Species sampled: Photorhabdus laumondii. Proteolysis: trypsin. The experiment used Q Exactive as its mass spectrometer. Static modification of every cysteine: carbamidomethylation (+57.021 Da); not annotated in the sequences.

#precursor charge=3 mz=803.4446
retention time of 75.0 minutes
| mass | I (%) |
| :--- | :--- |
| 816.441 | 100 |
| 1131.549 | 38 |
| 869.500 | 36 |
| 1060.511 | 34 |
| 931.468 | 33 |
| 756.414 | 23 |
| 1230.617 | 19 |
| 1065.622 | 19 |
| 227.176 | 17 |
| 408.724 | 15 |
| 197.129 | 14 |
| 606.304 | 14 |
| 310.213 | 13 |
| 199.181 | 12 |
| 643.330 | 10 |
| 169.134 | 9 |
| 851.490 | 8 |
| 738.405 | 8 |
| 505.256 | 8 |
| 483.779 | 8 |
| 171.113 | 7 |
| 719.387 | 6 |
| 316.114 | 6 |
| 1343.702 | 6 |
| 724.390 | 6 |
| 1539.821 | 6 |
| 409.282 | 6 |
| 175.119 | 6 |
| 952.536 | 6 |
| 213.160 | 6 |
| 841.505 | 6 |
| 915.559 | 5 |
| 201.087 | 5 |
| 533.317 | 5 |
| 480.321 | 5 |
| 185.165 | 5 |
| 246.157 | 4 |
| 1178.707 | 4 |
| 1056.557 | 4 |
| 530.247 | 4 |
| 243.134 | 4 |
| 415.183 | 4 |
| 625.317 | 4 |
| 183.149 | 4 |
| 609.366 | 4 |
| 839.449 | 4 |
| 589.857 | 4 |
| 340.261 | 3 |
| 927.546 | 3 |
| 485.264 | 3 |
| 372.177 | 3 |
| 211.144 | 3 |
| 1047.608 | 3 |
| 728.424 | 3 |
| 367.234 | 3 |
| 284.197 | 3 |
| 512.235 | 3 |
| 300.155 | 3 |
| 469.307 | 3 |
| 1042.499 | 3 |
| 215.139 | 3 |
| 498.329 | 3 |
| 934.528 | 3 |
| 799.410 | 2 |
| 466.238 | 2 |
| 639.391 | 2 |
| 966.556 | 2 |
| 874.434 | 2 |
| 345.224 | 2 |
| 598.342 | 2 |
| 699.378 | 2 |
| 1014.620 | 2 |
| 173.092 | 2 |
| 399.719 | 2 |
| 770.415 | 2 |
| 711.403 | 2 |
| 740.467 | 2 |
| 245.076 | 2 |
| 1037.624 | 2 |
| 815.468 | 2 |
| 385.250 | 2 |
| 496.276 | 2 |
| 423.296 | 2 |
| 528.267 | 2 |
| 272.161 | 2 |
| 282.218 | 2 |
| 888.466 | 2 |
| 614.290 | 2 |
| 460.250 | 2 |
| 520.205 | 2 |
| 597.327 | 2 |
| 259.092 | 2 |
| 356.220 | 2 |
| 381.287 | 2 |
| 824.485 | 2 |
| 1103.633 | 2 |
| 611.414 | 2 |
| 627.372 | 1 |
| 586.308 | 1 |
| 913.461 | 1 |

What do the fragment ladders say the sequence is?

The neutral mass calculated from the precursor m/z 803.4446 and charge 3+ is 2407.312 Da.

y ladder, read from the C-terminal end, beginning with water plus a proton (19.018):
y1 175.119: +156.101 = R
y2 246.157: +71.038 = A
y3 345.224: +99.067 = V
y4 505.256: +160.032 = C(+57.02)
y5 606.304: +101.048 = T
y6 719.387: +113.083 = L/I
y7 816.441: +97.054 = P
y8 931.468: +115.027 = D
y9 1060.511: +129.043 = E
y10 1131.549: +71.038 = A
y11 1230.617: +99.068 = V
y12 1343.702: +113.085 = L/I
y14 1539.821: +196.119 = a gap that could be P + V
Taking the last y ion from MH+ leaves 868.50 = residues not identified by this step

From the N-terminus, the b series, with one proton (1.007) as its origin:
b2 227.176: +226.169 = tentatively L/I + L/I
b3 340.261: +113.085 = L/I
b4 469.307: +129.046 = E
b5 598.342: +129.035 = E
b7 756.414: +158.072 = a gap that could be A + S, or G + T
b8 869.500: +113.086 = L/I
b9 966.556: +97.056 = P
b10 1065.622: +99.066 = V
b11 1178.707: +113.085 = L/I

Partial sequence: [gap 226.169]LEE[gap 158.072]LPVLVAEDPLTCVAR. Each L may be isoleucine.

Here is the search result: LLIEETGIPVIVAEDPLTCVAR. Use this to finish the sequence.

The gap of 226.169 is LL, calculated 226.168.
The gap of 158.072 is TG, calculated 158.069.
Peptide mass: 2407.303 Da (calculated).

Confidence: secure, 99%
What each peak is: {"int PV-CO": 169.13, "int GI": 171.11, "int AE-CO": 173.09, "y1": 175.12, "int IP-CO": 183.15, "int VI-CO": 185.17, "int PV": 197.13, "a2": 199.18, "int AE": 201.09, "int IP": 211.14, "int VI": 213.16, "int LT": 215.14, "b2": 227.18, "int IE": 243.13, "int ED": 245.08, "y2": 246.16, "int EE": 259.09, "int TGI": 272.16, "int IVA": 284.20, "int VAE": 300.16, "int IPV": 310.21, "int AED": 316.11, "b3": 340.26, "y3": 345.22, "int LIE": 356.22, "int GIPV": 367.23, "int IEE": 372.18, "y7-H2O 2+": 399.72, "y7 2+": 408.72, "int PVIV": 409.28, "int VAED": 415.18, "int IPVI": 423.30, "y8 2+": 466.24, "b4": 469.31, "int PVIVA": 480.32, "int LIEE": 485.26, "y4": 505.26, "b5": 598.34, "y5": 606.30, "int PVIVAE": 609.37, "y6": 719.39, "a7": 728.42, "b7-H2O": 738.41, "b7": 756.41, "y14 2+": 770.42, "y7-NH3": 799.41, "y7": 816.44, "a8": 841.51, "b8-H2O": 851.49, "b8": 869.50, "y8-H2O": 913.46, "y8": 931.47, "b9": 966.56, "a10": 1037.62, "y9-H2O": 1042.50, "b10-H2O": 1047.61, "y9": 1060.51, "b10": 1065.62, "y10": 1131.55, "b11": 1178.71, "y11": 1230.62, "y12": 1343.70, "y14": 1539.82}